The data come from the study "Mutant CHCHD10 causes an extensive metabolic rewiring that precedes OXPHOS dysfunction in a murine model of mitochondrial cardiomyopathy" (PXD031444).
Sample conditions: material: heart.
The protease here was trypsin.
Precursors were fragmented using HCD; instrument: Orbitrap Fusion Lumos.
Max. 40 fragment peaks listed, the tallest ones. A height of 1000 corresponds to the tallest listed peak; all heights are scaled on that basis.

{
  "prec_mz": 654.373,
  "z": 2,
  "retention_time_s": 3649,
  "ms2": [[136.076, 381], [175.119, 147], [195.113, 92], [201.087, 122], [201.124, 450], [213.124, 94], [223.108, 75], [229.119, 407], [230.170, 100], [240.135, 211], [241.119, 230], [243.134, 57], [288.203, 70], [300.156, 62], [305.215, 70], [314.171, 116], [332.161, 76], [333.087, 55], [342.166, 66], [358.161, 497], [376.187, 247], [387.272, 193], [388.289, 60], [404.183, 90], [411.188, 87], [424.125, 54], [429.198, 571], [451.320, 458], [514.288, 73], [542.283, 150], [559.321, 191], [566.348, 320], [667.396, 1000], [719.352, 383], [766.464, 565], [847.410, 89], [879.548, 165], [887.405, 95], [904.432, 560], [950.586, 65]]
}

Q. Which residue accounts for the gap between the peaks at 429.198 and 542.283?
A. With a residue mass of 113.084, leucine or isoleucine (L/I) matches the gap of 113.085.

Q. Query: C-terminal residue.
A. Lysine, symbol K.

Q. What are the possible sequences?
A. DLEALVTDK(tmtpro)
Reliability: near certain

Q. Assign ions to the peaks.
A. [(201.087, "internal EA"), (201.124, "a2"), (229.119, "b2"), (243.134, "internal LE"), (305.215, "intact tag"), (314.171, "internal LEA"), (358.161, "b3"), (411.188, "b4-18"), (429.198, "b4"), (451.320, "y1"), (514.288, "a5"), (542.283, "b5"), (566.348, "y2"), (667.396, "y3"), (766.464, "y4"), (879.548, "y5"), (950.586, "y6")]

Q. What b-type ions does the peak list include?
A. b2, b3, b4 and b5.

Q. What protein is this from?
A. Phosphoglucomutase-like protein 5 (Pgm5, Q8BZF8), residues 449 to 457.

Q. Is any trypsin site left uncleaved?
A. No site was missed.